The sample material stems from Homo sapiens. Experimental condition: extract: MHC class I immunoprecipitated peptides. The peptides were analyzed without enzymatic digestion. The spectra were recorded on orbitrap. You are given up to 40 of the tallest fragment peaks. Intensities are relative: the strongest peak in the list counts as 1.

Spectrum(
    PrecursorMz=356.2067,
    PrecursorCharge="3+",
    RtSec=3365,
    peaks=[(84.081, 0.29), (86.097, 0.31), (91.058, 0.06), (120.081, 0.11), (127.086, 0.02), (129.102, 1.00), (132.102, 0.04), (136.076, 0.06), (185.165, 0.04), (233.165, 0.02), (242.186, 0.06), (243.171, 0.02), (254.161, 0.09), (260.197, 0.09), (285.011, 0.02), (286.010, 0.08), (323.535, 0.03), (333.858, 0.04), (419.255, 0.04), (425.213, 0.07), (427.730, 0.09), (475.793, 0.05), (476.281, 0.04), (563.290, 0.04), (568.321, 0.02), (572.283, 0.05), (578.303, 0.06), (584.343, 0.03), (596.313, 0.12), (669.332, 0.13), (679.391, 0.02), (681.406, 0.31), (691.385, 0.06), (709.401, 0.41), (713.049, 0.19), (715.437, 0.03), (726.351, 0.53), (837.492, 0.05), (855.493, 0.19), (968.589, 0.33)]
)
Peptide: VLKGPFSRY (prob. 99%)
Mods: none
Chemical formula: C51H79N13O12
Calculated mass: 1065.5971 Da
Error: +1.1 ppm
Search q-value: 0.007
Measured neutral mass: 1065.598 Da
Fragment assignments: 84.081 (immonium K-NH3) | 86.097 (immonium L/I) | 120.081 (immonium F) | 136.076 (immonium Y) | 185.165 (a2) | 425.213 (y3) | 427.730 (y7^2) | 572.283 (y4) | 669.332 (y5) | 726.351 (y6)